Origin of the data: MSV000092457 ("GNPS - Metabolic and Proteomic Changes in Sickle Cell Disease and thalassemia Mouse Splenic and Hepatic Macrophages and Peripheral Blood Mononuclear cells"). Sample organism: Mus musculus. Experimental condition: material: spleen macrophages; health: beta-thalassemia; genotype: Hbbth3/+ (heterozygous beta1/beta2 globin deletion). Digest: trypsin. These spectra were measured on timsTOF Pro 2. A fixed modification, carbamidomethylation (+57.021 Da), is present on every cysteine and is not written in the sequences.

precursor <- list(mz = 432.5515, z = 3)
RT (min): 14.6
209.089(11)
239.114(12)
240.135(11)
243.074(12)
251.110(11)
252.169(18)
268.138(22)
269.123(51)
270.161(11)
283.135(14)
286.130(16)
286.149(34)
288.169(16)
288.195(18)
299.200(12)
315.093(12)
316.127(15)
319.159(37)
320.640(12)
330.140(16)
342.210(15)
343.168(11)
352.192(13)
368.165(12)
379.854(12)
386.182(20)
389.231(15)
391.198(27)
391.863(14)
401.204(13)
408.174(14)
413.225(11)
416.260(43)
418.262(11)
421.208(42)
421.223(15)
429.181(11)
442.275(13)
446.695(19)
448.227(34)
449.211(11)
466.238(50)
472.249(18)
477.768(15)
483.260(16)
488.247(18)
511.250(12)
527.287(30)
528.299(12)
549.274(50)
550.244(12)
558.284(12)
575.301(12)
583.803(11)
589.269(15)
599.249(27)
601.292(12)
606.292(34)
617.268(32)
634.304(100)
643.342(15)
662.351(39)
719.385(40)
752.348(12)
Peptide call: ERYQGYT(-18.01)GALR
Probability: 85%
Also possible: something unlisted - 15%
Modifications: dehydration on T7
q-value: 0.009
Order not shown by the fragments: Y6-T7, G8-R11
Peak annotations:
ion	m/z
y4	416.260
y6	662.351
y7	719.385
y10^2	583.803
b2	286.149
b3	449.211
b5	634.304
y3-NH3	342.210
y10-NH3^2	575.301
b2-H2O	268.138
b2-NH3	269.123
b5-NH3	617.268
a3	421.223
a5	606.292
internal RYQ	448.227